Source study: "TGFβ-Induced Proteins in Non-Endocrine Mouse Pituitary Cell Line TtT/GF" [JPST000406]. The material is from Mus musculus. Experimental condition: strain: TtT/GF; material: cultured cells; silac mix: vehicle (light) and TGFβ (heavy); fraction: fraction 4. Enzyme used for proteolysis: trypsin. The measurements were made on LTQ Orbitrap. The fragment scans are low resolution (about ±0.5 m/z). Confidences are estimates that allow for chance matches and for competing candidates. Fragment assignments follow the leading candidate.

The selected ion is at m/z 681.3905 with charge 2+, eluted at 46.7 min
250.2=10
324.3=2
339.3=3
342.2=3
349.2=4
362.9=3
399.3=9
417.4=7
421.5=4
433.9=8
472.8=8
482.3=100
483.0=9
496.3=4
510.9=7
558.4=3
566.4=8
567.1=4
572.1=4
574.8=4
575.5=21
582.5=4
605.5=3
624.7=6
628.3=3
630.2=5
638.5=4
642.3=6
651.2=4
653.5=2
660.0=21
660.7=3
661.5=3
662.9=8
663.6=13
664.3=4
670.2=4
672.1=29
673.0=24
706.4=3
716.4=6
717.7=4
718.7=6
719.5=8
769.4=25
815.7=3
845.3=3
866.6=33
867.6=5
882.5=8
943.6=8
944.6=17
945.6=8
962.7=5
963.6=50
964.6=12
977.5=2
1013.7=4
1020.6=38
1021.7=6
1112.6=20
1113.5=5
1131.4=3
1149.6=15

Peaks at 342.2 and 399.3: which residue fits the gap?
Delta = 57.1; match: glycine (G) (residue mass 57.0).

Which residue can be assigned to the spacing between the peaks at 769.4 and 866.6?
Here the gap is 97.2, a match for proline (P) with its residue mass of 97.1.

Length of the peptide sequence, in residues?
13 residues.

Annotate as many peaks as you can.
{"y2": 250.2, "y3": 349.2, "y7": 769.4, "y8": 866.6, "y9": 963.6, "y9++": 482.3, "y10": 1020.6, "y10++": 510.9, "y11": 1149.6, "b3": 342.2, "b4": 399.3, "b5": 496.3, "b11": 1112.6, "y5-NH3": 558.4, "y11-H2O++": 566.4, "b3-H2O": 324.3, "y5 or y11++": 575.5, "y8 isotope": 867.6, "y9 isotope": 964.6, "y10 isotope": 1021.7, "b11 isotope": 1113.5}

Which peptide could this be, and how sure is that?
1) LVEGPPPPPEVPK(+6), probability 99%

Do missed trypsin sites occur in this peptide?
Count: 0.

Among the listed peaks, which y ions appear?
y2, y3, y7, y8, y9, y10 and y11.

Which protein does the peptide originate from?
Large ribosomal subunit protein uL22m (Mrpl22, Q8BU88), residues 172 to 184.